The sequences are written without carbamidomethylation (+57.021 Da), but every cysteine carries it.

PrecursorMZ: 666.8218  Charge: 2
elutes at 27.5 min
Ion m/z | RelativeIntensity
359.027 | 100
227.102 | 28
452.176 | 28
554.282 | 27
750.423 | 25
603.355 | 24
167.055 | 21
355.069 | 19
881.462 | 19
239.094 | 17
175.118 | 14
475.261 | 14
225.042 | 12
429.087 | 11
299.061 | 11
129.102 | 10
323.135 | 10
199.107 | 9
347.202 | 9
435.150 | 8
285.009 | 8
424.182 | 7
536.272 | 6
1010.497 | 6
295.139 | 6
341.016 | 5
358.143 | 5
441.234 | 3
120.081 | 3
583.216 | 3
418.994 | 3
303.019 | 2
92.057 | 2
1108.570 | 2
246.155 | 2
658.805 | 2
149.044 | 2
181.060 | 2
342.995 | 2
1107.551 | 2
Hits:
1. [-17.0265]-QNPEMFKQTAR - 0.99
Modifications: cyclisation to pyroglutamate on the N-terminus | Elemental formula: C57H89N17O18S | Error: -0.1 ppm | Intensity explained: 51% | From protein: Ubiquitin-conjugating enzyme E2 K (UBE2K, P61086) | Residues: 136-146 | Residues whose order the peaks leave open: Q1-N2
Interpreted peaks: y1 = 175.118, y2 = 246.155, y3 = 347.202, y4 = 475.261, y5 = 603.355, y6 = 750.423, y7 = 881.462, y7^2+ = 441.234, y8 = 1010.497, y9 = 1107.551, y9^2+ = 554.282, b3 = 323.135, b4 = 452.176, b5 = 583.216, b4-NH3 = 435.150, a3 = 295.139, a4 = 424.182, internal-PE-CO = 199.107, internal-PE = 227.102, internal-PEM = 358.143, imm F = 120.081

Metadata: The sample originates from Homo sapiens. The sample: strain: MDA-MB-231; material: conditioned medium (secretome); method: SILAC, Q Exactive. Digestion protease: trypsin. Fragmented using HCD.